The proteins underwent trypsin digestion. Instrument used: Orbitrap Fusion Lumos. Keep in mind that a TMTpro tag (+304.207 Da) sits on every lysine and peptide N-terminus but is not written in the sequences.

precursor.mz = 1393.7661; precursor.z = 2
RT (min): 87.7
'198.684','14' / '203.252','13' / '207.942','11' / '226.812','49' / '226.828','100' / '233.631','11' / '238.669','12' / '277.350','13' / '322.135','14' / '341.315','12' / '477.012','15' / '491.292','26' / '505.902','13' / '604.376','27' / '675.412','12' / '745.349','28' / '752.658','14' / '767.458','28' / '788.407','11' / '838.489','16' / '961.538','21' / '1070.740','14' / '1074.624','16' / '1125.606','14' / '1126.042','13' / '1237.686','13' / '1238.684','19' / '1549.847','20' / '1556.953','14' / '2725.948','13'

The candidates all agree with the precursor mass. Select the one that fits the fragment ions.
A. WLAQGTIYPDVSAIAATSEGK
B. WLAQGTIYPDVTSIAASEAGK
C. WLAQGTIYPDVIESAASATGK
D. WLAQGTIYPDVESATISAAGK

Answer C: WLAQGTIYPDVIESAASATGK. The counts of b and y ions that match are 8 for A, 8 for B, 11 for C and 8 for D.

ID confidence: 99%
Marked peaks:
mz,ion
767.46,y(5)
838.49,y(6)
1125.61,y(9)
1238.68,y(10)
1549.85,y(13)
491.29,b(1)
604.38,b(2)
675.41,b(3)
961.54,b(6)
1074.62,b(7)
1237.69,b(8)